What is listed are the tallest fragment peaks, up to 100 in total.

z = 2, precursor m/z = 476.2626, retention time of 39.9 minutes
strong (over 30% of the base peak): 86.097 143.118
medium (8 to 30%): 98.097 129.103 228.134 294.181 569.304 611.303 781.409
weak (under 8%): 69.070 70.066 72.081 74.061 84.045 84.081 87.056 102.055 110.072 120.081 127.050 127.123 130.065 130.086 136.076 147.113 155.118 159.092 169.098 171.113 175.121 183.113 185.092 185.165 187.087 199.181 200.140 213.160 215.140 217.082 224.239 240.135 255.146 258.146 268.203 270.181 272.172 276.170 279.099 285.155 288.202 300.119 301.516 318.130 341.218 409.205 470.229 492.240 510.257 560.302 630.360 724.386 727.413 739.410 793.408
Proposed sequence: [Carbamidomethyl]-LGITTDFK (0.90)
Modified residues: carbamidomethylation on the N-terminus
Mass error: +3.5 ppm
Bonds covered: 7 of 7
From protein: Small ribosomal subunit protein uS3 (rpsC, A0ABY6ID65)
Neutral mass: 950.511 Da
Stretches of unproven order: none
Fragment ions:
143.118	a1
86.097	imm. L/I
228.134	b2
294.181	y2
611.303	y5
129.103	y1-H2O
781.409	y7
147.113	y1
84.081	imm. K-NH3
200.140	a2
510.257	y4
120.081	imm. F
318.130	int(TTD)
409.205	y3
130.086	y1-NH3
724.386	y6
300.119	int(TTD-H2O)
171.113	b1
215.140	int(IT)
276.170	y2-H2O
341.218	b3
74.061	imm. T
217.082	int(TD)
492.240	y4-H2O

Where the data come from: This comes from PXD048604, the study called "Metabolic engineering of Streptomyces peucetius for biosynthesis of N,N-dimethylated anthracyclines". The sample analysed here came from Streptomyces peucetius subsp. caesius. Proteins were subjected to digestion with trypsin. The fragmentation method was HCD, and the measurements were made on Q Exactive HF.